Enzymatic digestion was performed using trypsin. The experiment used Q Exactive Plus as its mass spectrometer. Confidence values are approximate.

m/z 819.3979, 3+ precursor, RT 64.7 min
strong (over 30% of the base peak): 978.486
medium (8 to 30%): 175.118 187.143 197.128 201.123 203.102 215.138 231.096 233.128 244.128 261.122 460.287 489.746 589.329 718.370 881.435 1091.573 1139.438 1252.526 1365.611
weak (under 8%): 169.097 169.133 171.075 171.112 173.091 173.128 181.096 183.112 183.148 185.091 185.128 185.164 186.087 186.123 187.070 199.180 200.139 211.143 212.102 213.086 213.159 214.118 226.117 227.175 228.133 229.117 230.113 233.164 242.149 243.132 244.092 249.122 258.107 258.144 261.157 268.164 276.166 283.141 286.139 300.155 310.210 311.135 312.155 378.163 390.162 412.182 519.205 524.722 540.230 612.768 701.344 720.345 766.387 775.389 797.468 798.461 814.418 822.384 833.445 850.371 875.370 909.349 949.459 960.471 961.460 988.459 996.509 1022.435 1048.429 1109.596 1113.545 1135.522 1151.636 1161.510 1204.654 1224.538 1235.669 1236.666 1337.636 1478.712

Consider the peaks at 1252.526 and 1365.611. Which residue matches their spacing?
Gap of 113.085 observed, consistent with residue mass 113.084 for leucine or isoleucine (L/I).

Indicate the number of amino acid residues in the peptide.
A total of 20 residues.

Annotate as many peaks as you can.
173.091 internal TA; 175.118 y1; 183.148 internal LP-CO; 185.128 internal AL; 186.123 y3-H2O(2+); 187.143 internal LT-CO; 197.128 internal LT-H2O; 199.180 internal LL-CO; 203.102 a2; 211.143 internal LP; 213.086 b2-H2O; 215.138 internal LT; 227.175 internal LL; 231.096 b2; 233.128 internal PY-CO; 261.122 internal PY; 276.166 y2; 378.163 b3; 390.162 internal PYE; 460.287 y4; 489.746 y8(2+); 519.205 internal PYEE; 589.329 y5; 701.344 y6-NH3; 718.370 y6; 850.371 b7; 881.435 y7; 960.471 y8-H2O; 961.460 y8-NH3; 978.486 y8; 1091.573 y9; 1113.545 y18(2+); 1139.438 b9; 1204.654 y10; 1224.538 a10; 1252.526 b10; 1365.611 b11

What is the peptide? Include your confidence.
TEFYTAHEC[Carbamidomethyl]LLLPYEEALTR, high

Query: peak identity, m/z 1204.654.
m/z 1204.654 is y10: the last 10 residues (LLPYEEALTR), charge 1+.